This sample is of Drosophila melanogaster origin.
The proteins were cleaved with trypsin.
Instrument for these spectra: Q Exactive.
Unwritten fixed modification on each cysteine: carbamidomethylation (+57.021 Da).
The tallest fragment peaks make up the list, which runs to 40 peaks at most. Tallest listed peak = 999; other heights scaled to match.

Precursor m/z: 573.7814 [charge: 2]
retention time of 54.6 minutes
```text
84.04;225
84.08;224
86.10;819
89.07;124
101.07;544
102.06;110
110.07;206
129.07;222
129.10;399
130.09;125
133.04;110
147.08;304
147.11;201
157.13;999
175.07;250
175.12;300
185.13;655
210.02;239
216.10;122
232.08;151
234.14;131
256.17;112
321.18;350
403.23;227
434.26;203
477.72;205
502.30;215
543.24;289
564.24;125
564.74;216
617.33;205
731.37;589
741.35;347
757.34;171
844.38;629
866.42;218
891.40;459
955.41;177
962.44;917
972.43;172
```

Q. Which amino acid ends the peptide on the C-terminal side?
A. That is arginine (R).

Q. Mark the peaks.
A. 175.12 -> y1+ | 403.23 -> y3+ | 502.30 -> y4+ | 617.33 -> y5+ | 731.37 -> y6+ | 891.40 -> y7+ | 962.44 -> y8+ | 185.13 -> b2+ | 256.17 -> b3+ | 955.41 -> b9-NH3+ | 157.13 -> a2+ | 232.08 -> internal AC | 84.04 -> imm E-H2O | 86.10 -> imm L/I | 102.06 -> imm E | 133.04 -> imm C(cam)

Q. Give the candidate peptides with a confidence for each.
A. ALACNDVVER, probability 99%

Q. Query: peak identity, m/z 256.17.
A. The ion at m/z 256.17 is b3+, corresponding to the first 3 residues (ALA), charge 1+.